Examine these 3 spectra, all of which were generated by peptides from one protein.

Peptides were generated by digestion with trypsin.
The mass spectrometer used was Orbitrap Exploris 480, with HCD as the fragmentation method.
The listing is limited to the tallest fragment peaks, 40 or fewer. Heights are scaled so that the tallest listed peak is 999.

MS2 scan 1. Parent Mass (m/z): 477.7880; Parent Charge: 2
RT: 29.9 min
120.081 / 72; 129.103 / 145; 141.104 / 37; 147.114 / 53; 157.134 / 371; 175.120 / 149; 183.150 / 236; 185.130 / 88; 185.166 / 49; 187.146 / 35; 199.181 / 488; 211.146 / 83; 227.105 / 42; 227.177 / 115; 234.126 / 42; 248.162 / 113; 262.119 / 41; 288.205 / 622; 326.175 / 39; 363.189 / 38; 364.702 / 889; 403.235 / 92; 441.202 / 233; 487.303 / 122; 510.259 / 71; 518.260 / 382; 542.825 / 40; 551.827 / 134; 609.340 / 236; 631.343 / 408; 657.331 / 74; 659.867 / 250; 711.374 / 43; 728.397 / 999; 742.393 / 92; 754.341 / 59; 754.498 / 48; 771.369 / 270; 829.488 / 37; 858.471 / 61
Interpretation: LLPLDDIR
Chance of being right: 99%
Peak labels:
  728.397 y(6)
  364.702 y(6) 2+
  288.205 y(2)
  199.181 a(2)
  631.343 y(5)
  518.260 y(4)
  183.150 int LP-CO
  441.202 int PLDD
  175.120 y(1)
  227.177 b(2)
  403.235 y(3)
  211.146 int LP
  711.374 y(6)-NH3
  326.175 int PLD
Another precursor seems to contribute: AINFFDTK (2+), giving y(1) 147.114, b(2) 185.130, y(2) 248.162, y(3) 363.189, y(4) 510.259, y(5) 657.331, y(6) 771.369

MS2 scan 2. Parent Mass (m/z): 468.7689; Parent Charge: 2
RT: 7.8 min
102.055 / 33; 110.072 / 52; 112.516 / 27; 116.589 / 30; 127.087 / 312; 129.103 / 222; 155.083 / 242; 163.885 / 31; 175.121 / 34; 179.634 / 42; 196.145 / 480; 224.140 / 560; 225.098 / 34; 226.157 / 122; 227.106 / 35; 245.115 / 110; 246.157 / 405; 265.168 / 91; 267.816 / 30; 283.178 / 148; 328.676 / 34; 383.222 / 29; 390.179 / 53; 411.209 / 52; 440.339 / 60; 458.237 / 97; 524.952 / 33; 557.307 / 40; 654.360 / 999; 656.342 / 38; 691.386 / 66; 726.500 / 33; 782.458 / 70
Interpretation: GPKPVPDAR
Chance of being right: 99%
Peak labels:
  654.360 y(6)
  246.157 y(2)
  127.087 a(2)
  155.083 b(2)
  283.178 b(3)
  226.157 int PK
  458.237 y(4)
  265.168 b(3)-H2O
  782.458 y(7)
  691.386 b(7)
  557.307 y(5)
  175.121 y(1)
  383.222 y(7)-NH3 2+

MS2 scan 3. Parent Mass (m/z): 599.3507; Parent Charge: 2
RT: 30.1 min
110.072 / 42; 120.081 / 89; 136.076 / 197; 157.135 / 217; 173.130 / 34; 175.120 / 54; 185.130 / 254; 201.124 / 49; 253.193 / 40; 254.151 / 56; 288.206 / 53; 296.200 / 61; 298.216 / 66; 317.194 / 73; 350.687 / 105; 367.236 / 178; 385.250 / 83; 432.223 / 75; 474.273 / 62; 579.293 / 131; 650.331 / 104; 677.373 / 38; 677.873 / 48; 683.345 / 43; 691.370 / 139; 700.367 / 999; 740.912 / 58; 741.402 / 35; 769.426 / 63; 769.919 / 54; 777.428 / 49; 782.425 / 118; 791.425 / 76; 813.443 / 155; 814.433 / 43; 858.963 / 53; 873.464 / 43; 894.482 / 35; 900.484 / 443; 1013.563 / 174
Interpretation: ALLSLPEGELR
Chance of being right: 99%
Peak labels:
  700.367 y(6)
  900.484 y(8)
  185.130 b(2)
  157.135 a(2)
  367.236 b(4)-H2O
  1013.563 y(9)
  813.443 y(7)
  350.687 y(6) 2+
  385.250 b(4)
  298.216 b(3)
  474.273 y(4)
  175.120 y(1)
  288.206 y(2)
  201.124 int LS
  683.345 y(6)-NH3
  173.130 int LS-CO
Another precursor seems to contribute: RVEIAPGFRPEEVTYAFDAAR (4+), giving y(3) 317.194, y(4) 432.223, y(5) 579.293, y(6) 650.331

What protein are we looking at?
Chromosome partitioning protein ParB (C3Y92_00075, A0A4P6HF54, Solidesulfovibrio carbinolicus).

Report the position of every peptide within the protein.
LLPLDDIR (31-38), ALLSLPEGELR (191-201), GPKPVPDAR (245-253).

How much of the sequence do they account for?
28 of 308 residues; coverage 9%.